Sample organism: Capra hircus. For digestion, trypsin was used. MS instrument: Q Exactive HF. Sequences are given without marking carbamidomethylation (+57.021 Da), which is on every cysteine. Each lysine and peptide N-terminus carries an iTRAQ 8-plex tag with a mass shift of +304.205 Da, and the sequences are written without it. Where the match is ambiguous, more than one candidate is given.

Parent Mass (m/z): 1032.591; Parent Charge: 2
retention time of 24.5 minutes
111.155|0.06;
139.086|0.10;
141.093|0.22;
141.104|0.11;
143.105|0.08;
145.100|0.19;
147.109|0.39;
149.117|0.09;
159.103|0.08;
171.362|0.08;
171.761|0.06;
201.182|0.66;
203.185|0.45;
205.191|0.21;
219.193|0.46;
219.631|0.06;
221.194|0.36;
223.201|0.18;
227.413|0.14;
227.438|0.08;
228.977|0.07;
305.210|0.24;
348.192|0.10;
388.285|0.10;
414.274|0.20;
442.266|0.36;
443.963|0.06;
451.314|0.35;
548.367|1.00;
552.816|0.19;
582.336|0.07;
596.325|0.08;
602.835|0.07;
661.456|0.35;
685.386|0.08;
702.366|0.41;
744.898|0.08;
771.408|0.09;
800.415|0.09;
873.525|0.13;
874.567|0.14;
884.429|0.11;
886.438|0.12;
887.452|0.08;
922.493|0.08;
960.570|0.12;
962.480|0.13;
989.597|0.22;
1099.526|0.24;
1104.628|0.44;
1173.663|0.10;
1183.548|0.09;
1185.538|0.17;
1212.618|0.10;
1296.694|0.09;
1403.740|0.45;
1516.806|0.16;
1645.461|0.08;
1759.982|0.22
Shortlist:
1) HKDDSPDLPK 99%
Monoisotopic mass: 2063.1779 Da; Intensity explained: 42%; Backbone bonds with an ion: 8 of 9
Peak identities: {"whole tag": 305.210, "a1": 414.274, "b1": 442.266, "y1": 451.314, "y2": 548.367, "b5++": 596.325, "y3": 661.456, "b7++": 702.366, "y5": 873.525, "b2": 874.567, "y6": 960.570, "b3": 989.597, "b4": 1104.628, "b5-H2O": 1173.663, "b7": 1403.740, "b8": 1516.806}